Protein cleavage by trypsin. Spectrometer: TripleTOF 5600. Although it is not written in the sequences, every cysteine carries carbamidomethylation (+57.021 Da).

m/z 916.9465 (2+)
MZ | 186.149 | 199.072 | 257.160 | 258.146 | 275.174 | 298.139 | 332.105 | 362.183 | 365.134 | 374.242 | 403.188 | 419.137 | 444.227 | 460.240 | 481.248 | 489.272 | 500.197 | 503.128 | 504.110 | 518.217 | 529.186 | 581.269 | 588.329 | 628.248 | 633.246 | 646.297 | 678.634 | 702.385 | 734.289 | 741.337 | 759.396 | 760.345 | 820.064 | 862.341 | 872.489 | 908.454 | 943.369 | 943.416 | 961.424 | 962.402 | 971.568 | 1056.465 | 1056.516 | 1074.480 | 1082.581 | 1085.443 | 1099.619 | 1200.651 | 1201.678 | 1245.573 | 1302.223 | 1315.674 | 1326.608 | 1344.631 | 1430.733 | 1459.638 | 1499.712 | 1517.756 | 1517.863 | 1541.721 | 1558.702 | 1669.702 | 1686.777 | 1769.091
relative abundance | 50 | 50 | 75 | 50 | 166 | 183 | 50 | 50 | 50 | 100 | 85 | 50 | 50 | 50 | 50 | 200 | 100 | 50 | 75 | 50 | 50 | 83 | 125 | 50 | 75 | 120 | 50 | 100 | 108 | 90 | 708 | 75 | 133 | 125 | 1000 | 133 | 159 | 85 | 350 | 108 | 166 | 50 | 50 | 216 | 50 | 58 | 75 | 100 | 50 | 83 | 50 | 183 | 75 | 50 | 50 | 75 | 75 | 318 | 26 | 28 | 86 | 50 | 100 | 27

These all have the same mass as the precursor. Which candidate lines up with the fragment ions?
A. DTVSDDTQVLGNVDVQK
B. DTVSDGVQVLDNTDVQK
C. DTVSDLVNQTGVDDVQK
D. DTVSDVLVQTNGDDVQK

A, that is, DTVSDDTQVLGNVDVQK.

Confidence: very strong
Peaks accounted for: 872.489 is y(8); 759.396 is y(7); 961.424 is b(9); 1517.756 is y(14); 1074.480 is b(10); 489.272 is y(4); 298.139 is b(3)-18; 1315.674 is y(12); 275.174 is y(2); 971.568 is y(9); 908.454 is precursor-17(2+); 588.329 is y(5); 862.341 is b(8); 734.289 is b(7); 374.242 is y(3); 500.197 is b(5)-18; 702.385 is y(6); 1200.651 is y(11); 1686.777 is b(16); 1558.702 is b(15); 403.188 is b(4); 943.416 is b(9)-18; 1245.573 is b(12); 633.246 is b(6); 1099.619 is y(10); 1326.608 is b(13)-18; 1459.638 is b(14); 1499.712 is y(14)-18; 199.072 is b(2)-18; 258.146 is y(2)-17; 518.217 is b(5); 1056.465 is b(10)-18; 1082.581 is y(10)-17; 1344.631 is b(13); 1430.733 is y(13); 1541.721 is b(15)-17